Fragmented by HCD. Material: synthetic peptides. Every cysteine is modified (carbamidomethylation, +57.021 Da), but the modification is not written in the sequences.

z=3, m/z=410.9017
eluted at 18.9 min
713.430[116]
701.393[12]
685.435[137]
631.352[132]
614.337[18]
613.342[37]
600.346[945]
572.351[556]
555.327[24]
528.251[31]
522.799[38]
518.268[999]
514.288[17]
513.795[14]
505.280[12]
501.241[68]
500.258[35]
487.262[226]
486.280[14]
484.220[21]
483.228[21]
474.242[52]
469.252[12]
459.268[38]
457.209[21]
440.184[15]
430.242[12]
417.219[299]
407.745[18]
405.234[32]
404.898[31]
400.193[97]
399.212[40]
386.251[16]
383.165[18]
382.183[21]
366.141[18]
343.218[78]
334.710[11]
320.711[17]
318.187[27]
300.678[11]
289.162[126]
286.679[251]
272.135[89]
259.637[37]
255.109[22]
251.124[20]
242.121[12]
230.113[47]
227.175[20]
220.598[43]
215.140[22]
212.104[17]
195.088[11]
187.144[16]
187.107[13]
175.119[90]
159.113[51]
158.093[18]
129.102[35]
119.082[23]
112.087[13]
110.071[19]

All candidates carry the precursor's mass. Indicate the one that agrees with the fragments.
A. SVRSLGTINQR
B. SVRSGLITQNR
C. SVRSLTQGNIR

Option B, SVRSGLITQNR.

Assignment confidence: near certain, 99%
Explained peaks: 518.268 y4, 600.346 b6, 572.351 a6, 417.219 y3, 487.262 b5, 685.435 a7, 631.352 y5, 289.162 y2, 713.430 b7, 400.193 y3-NH3, 175.119 y1, 272.135 y2-NH3, 501.241 y4-NH3, 159.113 a2, 230.113 int(TQ), 399.212 y3-H2O, 459.268 a5, 522.799 y9^2+, 259.637 y4^2+, 613.342 y5-H2O, 500.258 y4-H2O, 405.234 p-H2O^3+ iso1, 404.898 p-H2O^3+, 215.140 int(IT), 227.175 int(LI), 251.124 y4-NH3^2+, 407.745 b8^2+, 158.093 y1-NH3, 212.104 int(TQ-H2O), 514.288 y9-NH3^2+, 187.144 int(IT-CO), 513.795 y9-H2O^2+, 112.087 Imm-R-NH3, 187.107 b2, 430.242 b4, 469.252 b5-H2O, 300.678 b6^2+